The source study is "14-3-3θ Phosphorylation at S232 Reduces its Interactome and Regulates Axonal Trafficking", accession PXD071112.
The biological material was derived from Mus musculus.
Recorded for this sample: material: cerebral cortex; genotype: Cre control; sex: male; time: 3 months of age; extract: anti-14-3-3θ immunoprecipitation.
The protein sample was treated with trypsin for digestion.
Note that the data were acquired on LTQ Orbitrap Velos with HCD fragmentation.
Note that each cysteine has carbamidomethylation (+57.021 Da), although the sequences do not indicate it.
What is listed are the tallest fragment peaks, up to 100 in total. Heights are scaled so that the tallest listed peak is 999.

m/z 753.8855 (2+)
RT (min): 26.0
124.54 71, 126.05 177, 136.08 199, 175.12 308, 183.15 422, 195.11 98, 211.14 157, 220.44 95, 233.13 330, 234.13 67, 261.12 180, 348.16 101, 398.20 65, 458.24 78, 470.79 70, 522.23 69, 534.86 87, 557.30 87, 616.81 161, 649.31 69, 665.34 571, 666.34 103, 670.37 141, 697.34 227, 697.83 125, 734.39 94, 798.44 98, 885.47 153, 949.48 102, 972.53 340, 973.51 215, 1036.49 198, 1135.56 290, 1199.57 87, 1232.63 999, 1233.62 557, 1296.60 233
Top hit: LPPYSSQLVM[+15.9949]AER (prob. 0.99)
Mods: oxidation on M10
Elemental formula: C66H107N17O21S
Calculated mass: 1505.7548 Da
Matched intensity: 68%
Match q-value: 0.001
Protein: HECT-type E3 ubiquitin transferase (Herc1, E9PZP8)
Position in protein: 4815-4827
Precursor neutral mass: 1505.756 Da
Order not shown by the fragments: S6-Q7, L8-V9, M10-E12
Ion assignments:
  136.08 imm. Y
  175.12 y1
  183.15 a2
  211.14 b2
  348.16 PYS internal
  458.24 y4-CH4SO
  522.23 y4
  557.30 y5-CH4SO
  665.34 y12-CH4SO^2
  697.34 y12^2
  734.39 y6
  798.44 y7-CH4SO
  885.47 y8-CH4SO
  949.48 y8
  1036.49 y9
  1135.56 y10-CH4SO
  1199.57 y10
  1232.63 y11-CH4SO
  1233.62 y11-CH4SO+i
  1296.60 y11